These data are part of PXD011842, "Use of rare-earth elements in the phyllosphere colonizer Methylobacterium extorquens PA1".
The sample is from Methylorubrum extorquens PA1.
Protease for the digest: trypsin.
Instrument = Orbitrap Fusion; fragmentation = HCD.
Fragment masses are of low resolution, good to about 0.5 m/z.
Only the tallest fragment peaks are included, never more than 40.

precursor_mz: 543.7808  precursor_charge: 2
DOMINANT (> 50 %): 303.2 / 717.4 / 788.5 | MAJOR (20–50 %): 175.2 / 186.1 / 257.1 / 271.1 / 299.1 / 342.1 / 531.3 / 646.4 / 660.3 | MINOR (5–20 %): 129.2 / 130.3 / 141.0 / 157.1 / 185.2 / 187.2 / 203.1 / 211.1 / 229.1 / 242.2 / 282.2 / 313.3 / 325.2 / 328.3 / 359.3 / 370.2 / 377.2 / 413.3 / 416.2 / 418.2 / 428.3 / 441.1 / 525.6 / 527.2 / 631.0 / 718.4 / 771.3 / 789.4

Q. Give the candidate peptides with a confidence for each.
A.
1. GGALAADLDQR	99%

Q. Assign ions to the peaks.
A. {"y7": 788.5, "y6": 717.4, "y2": 303.2, "b3": 186.1, "y5": 646.4, "y1": 175.2, "a4": 271.1, "y4": 531.3, "b4": 299.1, "y7 isotope": 789.4, "y7-NH3": 771.3, "y1-H2O": 157.1, "y6 isotope": 718.4, "b5": 370.2, "b6": 441.1, "y6++": 359.3, "y3": 418.2}

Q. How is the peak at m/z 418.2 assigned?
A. m/z 418.2 is labelled y3, which refers to the last 3 residues (DQR), charge 1+.

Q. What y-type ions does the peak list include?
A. y1, y2, y3, y4, y5, y6 and y7.

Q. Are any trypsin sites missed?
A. Missed cleavages: none.

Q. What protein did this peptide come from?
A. Apolipoprotein A1/A4/E (TK0001_0848, A0A2N9AJV8), residues 1380 to 1390; it is shared, with other genes numbering 1.